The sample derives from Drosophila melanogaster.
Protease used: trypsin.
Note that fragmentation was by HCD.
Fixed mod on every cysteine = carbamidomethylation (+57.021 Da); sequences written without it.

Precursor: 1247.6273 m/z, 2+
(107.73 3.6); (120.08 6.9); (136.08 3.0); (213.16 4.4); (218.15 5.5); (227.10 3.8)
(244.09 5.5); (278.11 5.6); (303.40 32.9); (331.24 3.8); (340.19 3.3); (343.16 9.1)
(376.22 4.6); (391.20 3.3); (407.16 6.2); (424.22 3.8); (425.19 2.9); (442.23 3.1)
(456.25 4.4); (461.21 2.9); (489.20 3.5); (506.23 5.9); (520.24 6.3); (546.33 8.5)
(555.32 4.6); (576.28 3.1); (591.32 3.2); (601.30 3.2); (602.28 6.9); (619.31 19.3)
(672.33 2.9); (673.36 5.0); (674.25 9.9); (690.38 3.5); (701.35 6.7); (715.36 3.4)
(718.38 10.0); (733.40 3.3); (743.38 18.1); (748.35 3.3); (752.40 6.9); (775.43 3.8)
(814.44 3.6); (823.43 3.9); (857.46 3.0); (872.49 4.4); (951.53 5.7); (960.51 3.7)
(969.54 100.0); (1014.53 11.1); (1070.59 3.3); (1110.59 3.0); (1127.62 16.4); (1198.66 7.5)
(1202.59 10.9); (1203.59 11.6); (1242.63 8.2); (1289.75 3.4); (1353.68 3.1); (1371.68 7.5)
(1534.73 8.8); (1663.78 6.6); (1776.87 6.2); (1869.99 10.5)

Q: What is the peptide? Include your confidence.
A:
  VLYNEVIEYEDGTPPTQSQLAK	0.99

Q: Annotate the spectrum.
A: 136.08 imm Y; 213.16 b2; 218.15 y2; 244.09 internal NE; 278.11 internal YN; 331.24 y3; 343.16 internal NEV; 376.22 b3; 391.20 internal LYN; 407.16 internal YNE; 424.22 internal PPTQ; 456.25 internal NEVI; 506.23 internal YNEV; 520.24 internal LYNE; 546.33 y5; 591.32 a5; 601.30 b5-H2O; 602.28 b5-NH3; 619.31 b5; 690.38 a6; 701.35 b6-NH3; 718.38 b6; 775.43 y7; 814.44 b7-NH3; 872.49 y8; 951.53 y9-H2O; 960.51 b8; 969.54 y9; 1070.59 y10; 1110.59 y11-NH3; 1127.62 y11; 1242.63 y12; 1353.68 y13-H2O; 1371.68 y13; 1534.73 y14; 1663.78 y15; 1776.87 y16

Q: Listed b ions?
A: b2, b3, b5, b6 and b8.

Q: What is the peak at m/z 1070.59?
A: At m/z 1070.59 the ion is y10, which denotes the last 10 residues (TPPTQSQLAK), charge 1+.

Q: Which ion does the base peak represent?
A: Ion: y9. m/z: 969.54. Corresponds to the last 9 residues (PPTQSQLAK), charge 1+.

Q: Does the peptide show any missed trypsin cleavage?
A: None were missed.